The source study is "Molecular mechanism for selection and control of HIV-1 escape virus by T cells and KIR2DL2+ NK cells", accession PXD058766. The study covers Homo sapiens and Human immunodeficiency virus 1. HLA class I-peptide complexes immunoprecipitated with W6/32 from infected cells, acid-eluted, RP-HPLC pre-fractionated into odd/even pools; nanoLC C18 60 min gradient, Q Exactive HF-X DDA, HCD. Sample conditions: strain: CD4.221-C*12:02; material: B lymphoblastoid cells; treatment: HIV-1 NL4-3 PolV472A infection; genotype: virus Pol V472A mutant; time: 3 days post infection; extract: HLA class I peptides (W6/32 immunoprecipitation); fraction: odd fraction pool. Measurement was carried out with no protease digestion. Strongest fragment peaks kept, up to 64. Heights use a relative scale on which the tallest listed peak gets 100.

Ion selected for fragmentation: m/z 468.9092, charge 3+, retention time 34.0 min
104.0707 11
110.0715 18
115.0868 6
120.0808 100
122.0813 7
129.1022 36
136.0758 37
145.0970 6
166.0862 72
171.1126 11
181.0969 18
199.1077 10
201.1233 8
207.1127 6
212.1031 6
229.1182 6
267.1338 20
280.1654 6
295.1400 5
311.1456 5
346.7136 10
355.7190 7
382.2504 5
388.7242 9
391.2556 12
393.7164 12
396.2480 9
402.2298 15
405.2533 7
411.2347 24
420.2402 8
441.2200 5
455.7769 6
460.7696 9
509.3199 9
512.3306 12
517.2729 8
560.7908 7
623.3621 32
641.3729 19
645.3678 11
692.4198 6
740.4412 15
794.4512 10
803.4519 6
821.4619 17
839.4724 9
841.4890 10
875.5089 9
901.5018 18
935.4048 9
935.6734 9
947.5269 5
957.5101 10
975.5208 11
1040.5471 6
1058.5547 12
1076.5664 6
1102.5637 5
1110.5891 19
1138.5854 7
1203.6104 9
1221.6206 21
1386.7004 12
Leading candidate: TARSTKTGTAYTF [99%]
Modified residues: none
Molecular formula: C61H97N17O21
Monoisotopic mass: 1403.7045 Da
Explained intensity: 38%
Cleavages seen: 5 of 12
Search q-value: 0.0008
Protein: Probable ATP-dependent RNA helicase DDX5 (DDX5, P17844)
Residues: 432-444
Species: Homo sapiens
Precursor neutral mass: 1403.706 Da
Residues whose order the peaks leave open: T1-T5, T7-A10
Peak assignments: [(120.0808, "imm. F"), (136.0758, "imm. Y"), (145.0970, "a(2)"), (166.0862, "y(1)"), (267.1338, "y(2)"), (517.2729, "b(5)"), (560.7908, "b(11)-H2O^2"), (645.3678, "b(6)"), (947.5269, "a(10)"), (957.5101, "b(10)-H2O"), (975.5208, "b(10)"), (1110.5891, "a(11)"), (1138.5854, "b(11)"), (1221.6206, "b(12)-H2O")]